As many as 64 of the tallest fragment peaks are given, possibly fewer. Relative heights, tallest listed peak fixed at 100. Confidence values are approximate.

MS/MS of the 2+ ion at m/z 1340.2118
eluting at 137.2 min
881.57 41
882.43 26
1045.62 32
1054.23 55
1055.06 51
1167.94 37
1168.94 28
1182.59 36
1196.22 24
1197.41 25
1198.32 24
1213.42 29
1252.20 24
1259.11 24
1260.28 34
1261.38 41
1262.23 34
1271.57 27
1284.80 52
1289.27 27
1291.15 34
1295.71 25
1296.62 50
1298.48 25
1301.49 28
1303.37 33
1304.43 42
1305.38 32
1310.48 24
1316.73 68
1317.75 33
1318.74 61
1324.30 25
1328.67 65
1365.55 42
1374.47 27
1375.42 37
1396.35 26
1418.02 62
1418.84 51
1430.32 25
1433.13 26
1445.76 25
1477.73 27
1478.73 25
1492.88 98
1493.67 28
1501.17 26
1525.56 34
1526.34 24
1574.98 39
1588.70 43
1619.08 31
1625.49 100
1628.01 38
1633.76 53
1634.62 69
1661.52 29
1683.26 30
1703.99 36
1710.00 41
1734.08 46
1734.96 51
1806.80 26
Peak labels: 1045.62 -> y8, 1182.59 -> y9, 1634.62 -> b11, 1806.80 -> b13
Plausible peptides:
- [+229.1629]-LLSYASYC[+125.0477]IEHGDLELAAK[+229.1629]: low, 60%
Neutral mass: 2678.409 Da

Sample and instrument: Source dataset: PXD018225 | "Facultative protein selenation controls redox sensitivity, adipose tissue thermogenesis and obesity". Species of origin: Mus musculus. Protease for the digest: trypsin. Fragmentation was carried out by CID, with LTQ Orbitrap Velos as the instrument. Fragment m/z values are accurate only to about 0.5.